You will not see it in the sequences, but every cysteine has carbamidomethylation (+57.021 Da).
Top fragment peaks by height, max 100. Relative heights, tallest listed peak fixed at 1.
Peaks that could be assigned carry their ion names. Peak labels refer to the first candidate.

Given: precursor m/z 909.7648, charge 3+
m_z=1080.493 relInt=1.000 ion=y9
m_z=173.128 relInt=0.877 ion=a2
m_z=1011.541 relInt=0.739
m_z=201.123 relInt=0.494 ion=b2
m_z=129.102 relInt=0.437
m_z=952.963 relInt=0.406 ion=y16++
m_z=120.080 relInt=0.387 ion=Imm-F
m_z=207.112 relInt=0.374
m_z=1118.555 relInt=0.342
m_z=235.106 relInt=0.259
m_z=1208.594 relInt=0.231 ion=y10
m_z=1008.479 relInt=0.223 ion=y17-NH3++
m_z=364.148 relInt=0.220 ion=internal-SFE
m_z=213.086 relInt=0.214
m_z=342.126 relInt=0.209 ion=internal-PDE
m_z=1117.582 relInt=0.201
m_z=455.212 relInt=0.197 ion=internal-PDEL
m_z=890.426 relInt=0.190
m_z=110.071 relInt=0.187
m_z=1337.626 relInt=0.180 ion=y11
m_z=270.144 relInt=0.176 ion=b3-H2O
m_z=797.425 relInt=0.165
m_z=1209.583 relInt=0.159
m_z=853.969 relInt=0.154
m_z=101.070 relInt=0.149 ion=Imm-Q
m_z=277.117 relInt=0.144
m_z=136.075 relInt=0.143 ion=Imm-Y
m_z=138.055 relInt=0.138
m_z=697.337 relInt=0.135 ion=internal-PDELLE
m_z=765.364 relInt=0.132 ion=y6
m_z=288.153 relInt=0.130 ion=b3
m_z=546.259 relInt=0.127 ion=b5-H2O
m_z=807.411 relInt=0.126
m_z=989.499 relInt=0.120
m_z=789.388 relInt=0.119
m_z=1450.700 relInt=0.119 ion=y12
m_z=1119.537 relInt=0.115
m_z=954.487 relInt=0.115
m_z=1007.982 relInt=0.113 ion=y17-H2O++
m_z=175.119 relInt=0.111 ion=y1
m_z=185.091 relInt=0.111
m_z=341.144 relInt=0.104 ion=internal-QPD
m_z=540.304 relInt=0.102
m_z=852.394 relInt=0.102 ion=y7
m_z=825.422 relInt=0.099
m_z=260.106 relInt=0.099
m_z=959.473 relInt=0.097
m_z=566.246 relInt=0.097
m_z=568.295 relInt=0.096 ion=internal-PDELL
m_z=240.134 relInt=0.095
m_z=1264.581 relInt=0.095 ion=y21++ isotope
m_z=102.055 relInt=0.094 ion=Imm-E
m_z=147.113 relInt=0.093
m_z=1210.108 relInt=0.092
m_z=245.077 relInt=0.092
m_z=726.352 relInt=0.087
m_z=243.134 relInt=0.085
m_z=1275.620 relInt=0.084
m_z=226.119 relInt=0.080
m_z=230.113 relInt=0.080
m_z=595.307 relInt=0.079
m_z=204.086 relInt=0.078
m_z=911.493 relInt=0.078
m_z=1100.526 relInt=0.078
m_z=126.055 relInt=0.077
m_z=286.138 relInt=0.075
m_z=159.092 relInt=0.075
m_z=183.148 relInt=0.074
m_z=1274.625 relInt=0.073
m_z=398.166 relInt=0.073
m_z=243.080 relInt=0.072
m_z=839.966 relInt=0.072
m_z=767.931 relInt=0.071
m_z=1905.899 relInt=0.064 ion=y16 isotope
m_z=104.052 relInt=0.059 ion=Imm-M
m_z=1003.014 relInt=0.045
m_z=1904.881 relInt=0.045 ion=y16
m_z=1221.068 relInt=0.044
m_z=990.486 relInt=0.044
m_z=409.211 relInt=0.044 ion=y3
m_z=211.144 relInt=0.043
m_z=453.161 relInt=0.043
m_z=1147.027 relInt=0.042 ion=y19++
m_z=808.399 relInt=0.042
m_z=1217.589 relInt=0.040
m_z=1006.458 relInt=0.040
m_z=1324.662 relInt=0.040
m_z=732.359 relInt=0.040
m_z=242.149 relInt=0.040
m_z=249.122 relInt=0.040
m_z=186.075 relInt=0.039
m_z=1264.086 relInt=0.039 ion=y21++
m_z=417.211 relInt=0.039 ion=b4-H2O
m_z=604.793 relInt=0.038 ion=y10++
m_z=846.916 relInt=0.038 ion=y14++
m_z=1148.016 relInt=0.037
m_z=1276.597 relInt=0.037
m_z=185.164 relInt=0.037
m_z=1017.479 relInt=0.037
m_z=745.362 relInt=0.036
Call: SLSFEMQPDELLEKPMSPMQYAR
Confidence: 0.99
Share of listed intensity explained: 47%; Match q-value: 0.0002; Protein: Influenza virus NS1A-binding protein homolog (Ivns1abp, Q920Q8); Species: Mus musculus

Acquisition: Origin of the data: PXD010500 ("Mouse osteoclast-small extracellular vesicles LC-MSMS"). Organism(s): Mus musculus. Serial centrifugation of culture supernatant, 100,000 g pellet; NP-40 lysis, DTT/iodoacetamide, two-step trypsin digestion; C18 nanoLC 220 min gradient, Q Exactive data-dependent top15 HCD. Experimental condition: strain: RAW264.7; material: small extracellular vesicles from maturing osteoclasts; treatment: RANKL 100 ng/mL and M-CSF 10 ng/mL; medium: alpha-MEM with 10% FBS; extract: 100,000 g pellet, tryptic digest. Proteins were cut into peptides with trypsin. The mass spectrometer used for acquisition was Q Exactive.